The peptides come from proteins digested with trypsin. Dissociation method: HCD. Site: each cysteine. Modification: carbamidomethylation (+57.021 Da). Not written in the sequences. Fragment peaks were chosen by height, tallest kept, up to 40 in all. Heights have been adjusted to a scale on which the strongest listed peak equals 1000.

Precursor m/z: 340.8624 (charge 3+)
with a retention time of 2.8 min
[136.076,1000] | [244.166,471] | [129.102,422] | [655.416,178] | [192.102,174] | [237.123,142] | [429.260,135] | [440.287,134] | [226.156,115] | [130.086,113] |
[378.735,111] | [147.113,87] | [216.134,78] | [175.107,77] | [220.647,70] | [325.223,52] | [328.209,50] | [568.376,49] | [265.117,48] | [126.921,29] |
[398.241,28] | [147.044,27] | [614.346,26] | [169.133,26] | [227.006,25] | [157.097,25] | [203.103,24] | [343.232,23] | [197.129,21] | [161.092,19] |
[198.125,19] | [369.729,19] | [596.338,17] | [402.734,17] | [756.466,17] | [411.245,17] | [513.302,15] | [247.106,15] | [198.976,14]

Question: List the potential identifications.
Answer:
1) YTTSKPVPK | 99%

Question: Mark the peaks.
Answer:
y1-H2O 129.102
y1-NH3 130.086
immonium Y 136.076
y1 147.113
internal PV-CO 169.133
internal TT-CO 175.107
internal PV 197.129
internal SK-H2O 198.125
internal TT 203.103
internal SK 216.134
y4^2 220.647
y2-H2O 226.156
a2 237.123
y2 244.166
b2-H2O 247.106
b2 265.117
y3-H2O 325.223
y6^2 328.209
y3 343.232
y7-H2O^2 369.729
y7^2 378.735
y8^2 429.260
y4 440.287
y5 568.376
y6 655.416
y7 756.466

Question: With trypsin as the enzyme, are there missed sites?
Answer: No site was missed.

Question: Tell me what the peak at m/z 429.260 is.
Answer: The peak at m/z 429.260 belongs to y8^2, i.e. the last 8 residues (TTSKPVPK), charge 2+.

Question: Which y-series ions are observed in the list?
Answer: y1, y2, y3, y4, y5, y6, y7 and y8.

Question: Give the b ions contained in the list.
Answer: b2.